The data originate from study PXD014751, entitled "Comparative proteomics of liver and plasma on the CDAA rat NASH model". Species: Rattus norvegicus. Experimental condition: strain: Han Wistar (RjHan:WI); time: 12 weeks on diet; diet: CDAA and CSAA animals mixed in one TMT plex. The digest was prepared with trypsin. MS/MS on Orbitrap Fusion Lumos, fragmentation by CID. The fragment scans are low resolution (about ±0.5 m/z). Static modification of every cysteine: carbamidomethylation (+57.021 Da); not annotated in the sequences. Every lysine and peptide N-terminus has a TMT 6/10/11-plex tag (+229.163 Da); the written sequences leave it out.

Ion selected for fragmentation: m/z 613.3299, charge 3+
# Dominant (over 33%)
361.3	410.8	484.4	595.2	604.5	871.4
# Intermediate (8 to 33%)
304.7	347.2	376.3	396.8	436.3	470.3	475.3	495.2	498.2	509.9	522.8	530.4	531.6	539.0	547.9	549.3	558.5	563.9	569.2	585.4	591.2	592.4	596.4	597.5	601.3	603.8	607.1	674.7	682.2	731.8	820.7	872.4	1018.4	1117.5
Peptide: GAHIIVFPEDGIHGF, probability 0.99
Modifications: only the fixed ones; Elemental formula: C84[13C]4H129N20[15N]O22; Calculated monoisotopic mass: 1836.9726 Da; Mass error: -2.5 ppm; Bond coverage: 5 of 14; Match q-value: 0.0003; Source protein: Biotinidase (Btd, Q5FVF9); Residues: 82-96; Species: Rattus norvegicus
Fragment assignments:
b4++	304.7
b5++	361.3
b6++	410.8
y8++	436.3
b7-H2O++	475.3
b7++	484.4
b3+	495.2
y9++	509.9
y8+	871.4
y8+ isotope	872.4
y9+	1018.4
y10+	1117.5